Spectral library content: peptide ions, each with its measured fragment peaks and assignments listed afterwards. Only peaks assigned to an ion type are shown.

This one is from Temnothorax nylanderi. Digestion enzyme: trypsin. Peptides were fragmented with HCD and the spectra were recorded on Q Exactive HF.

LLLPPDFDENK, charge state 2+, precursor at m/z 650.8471
147.113 170 <y1>;
183.149 122 <int. LP-CO>;
199.181 1000 <a2>;
211.145 63 <int. LP>;
227.176 986 <b2>;
261.156 103 <y2>;
390.196 69 <y3>;
432.689 165 <y7^2>;
481.217 633 <y8^2>;
572.235 243 <int. PPDFD>;
701.280 155 <int. PPDFDE>;
767.321 63 <y6>;
864.375 512 <y7>;
943.423 122 <y8-H2O>;
961.425 896 <y8>;
1074.514 75 <y9>
Match probability: 99%

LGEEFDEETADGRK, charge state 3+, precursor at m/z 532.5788
171.114 567 <b2>;
300.155 240 <b3>;
316.115 572 <int. GEE>;
360.236 748 <y3>;
392.147 231 <int. EFD>;
444.215 209 <y8-H2O^2>;
475.266 358 <y4>;
510.731 261 <y9^2>;
546.298 715 <y5>;
584.271 275 <y10^2>;
647.352 1000 <y6>;
741.824 545 <y13^2>;
776.394 461 <y7>;
887.431 243 <y8-H2O>;
905.439 633 <y8>;
1020.460 830 <y9>;
1167.533 358 <y10>
Match probability: 99%

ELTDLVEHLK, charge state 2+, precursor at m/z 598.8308
129.102 270 <y1-H2O>;
130.087 206 <y1-NH3>;
147.113 363 <y1>;
189.087 96 <int. TD-CO>;
215.139 1000 <a2>;
217.082 208 <int. TD>;
225.124 115 <b2-H2O>;
243.135 204 <b2>;
260.197 153 <y2>;
267.110 140 <int. EH>;
326.174 131 <b3-H2O>;
397.255 249 <y3>;
441.201 127 <b4-H2O>;
526.300 353 <y4>;
625.366 310 <y5>;
738.454 359 <y6>;
853.482 420 <y7>;
954.530 495 <y8>
Match probability: 99%

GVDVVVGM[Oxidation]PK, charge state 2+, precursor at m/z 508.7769
129.102 1000 <a2>;
147.113 47 <y1>;
157.097 505 <b2>;
171.149 70 <int. VV-CO>;
187.108 333 <int. VD-CO>;
199.144 51 <int. VV>;
205.065 25 <int. GM[Oxidation]>;
215.103 152 <int. VD>;
226.155 86 <y2-H2O>;
244.166 435 <y2>;
256.166 91 <int. VVG>;
272.124 746 <b3>;
304.134 37 <int. VGM[Oxidation]>;
314.172 79 <int. VDV>;
327.204 39 <y3-CH4SO>;
343.199 170 <a4>;
371.193 231 <b4>;
384.225 138 <y4-CH4SO>;
391.200 54 <y3>;
403.200 78 <int. VVGM[Oxidation]>;
442.266 43 <a5>;
448.223 305 <y4>;
470.259 83 <b5>;
483.292 249 <y5-CH4SO>;
547.291 428 <y5>;
582.362 316 <y6-CH4SO>;
646.360 435 <y6>;
681.426 78 <y7-CH4SO>;
745.430 85 <y7>;
796.458 192 <y8-CH4SO>;
860.455 194 <y8>
Match probability: 99%